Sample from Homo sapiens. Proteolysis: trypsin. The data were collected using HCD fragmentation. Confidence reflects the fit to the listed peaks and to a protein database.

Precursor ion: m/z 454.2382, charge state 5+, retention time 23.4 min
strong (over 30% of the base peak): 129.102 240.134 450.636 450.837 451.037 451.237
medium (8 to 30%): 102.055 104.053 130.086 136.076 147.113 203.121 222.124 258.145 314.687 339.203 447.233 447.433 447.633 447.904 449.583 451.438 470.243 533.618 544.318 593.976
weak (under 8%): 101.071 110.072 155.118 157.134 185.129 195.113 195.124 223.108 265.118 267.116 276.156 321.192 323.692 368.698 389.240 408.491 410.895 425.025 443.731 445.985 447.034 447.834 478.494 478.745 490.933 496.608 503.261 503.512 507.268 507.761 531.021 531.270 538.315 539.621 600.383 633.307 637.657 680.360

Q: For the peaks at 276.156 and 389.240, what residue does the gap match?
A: The gap equals 113.084 and corresponds to leucine or isoleucine (L/I), which has a residue mass of 113.084.

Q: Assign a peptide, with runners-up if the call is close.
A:
- EKVMYEKEAKQQEEKIEK - very strong, 99%

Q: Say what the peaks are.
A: y1 at 147.113, y2 at 276.156, y3 at 389.240, y3 2+ at 195.124, y5 2+ at 323.692, y10 3+ at 410.895, y11 2+ at 680.360, y12 3+ at 496.608, y13 3+ at 539.621, y14 3+ at 593.976, y15 3+ at 637.657, b2 at 258.145, y1-H2O at 129.102, y1-NH3 at 130.086, y5-H2O 2+ at 314.687, y7-NH3 2+ at 443.731, y8-H2O 2+ at 507.268, y8-NH3 2+ at 507.761, b2-H2O at 240.134, b3-H2O at 339.203, b4-H2O at 470.243, b5-H2O at 633.307, a1 at 102.055, p-H2O 5+ at 450.636, p-NH3 5+ at 450.837, immonium Q at 101.071, immonium M at 104.053, immonium Y at 136.076, p-NH3 5+ iso1 at 451.037, p-NH3 5+ iso2 at 451.237, p-NH3 5+ iso3 at 451.438

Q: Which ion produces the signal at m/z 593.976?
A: The annotation at m/z 593.976 is y14 3+, which stands for the last 14 residues (YEKEAKQQEEKIEK), charge 3+.

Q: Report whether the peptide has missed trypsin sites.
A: 4, after K2, K7, K10 and K15.

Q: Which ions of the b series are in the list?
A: b2.

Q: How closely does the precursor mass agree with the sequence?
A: +1.4 ppm, based on a calculated m/z of 454.2376.